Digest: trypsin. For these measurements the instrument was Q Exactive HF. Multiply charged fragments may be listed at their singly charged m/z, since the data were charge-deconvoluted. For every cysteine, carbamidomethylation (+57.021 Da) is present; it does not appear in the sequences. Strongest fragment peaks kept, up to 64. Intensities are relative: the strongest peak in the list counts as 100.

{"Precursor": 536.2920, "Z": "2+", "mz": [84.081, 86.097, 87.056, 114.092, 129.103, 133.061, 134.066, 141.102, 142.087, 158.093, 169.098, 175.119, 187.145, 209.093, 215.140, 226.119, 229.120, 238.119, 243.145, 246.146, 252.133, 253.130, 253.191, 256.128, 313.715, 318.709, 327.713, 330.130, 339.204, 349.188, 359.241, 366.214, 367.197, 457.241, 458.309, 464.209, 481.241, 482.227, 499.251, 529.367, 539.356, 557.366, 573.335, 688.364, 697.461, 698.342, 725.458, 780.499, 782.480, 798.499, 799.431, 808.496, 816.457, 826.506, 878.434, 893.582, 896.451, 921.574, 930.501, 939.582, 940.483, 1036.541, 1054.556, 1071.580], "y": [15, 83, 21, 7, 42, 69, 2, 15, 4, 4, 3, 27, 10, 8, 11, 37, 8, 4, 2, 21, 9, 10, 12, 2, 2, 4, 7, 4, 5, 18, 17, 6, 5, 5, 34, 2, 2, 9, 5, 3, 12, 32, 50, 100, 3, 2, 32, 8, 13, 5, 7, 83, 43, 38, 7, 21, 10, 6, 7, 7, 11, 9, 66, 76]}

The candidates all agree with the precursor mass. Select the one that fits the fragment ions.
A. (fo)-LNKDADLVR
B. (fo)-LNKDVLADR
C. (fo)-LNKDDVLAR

The answer is (fo)-LNKDDVLAR, option C.

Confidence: 90%
Annotated peaks: 688.364 [y6], 86.097 [imm L/I], 1071.580 [p], 573.335 [y5], 816.457 [y7], 458.309 [y4], 175.119 [y1], 87.056 [imm N], 359.241 [y3], 84.081 [imm K-NH3], 482.227 [b4-NH3], 930.501 [y8], 114.092 [a1], 799.431 [y7-NH3], 366.214 [b3-H2O], 457.241 [y8-NH3++], 499.251 [b4], 367.197 [b3-NH3], 158.093 [y1-NH3], 238.119 [b2-H2O], 142.087 [b1], 330.130 [internal DDV], 256.128 [b2], 481.241 [b4-H2O]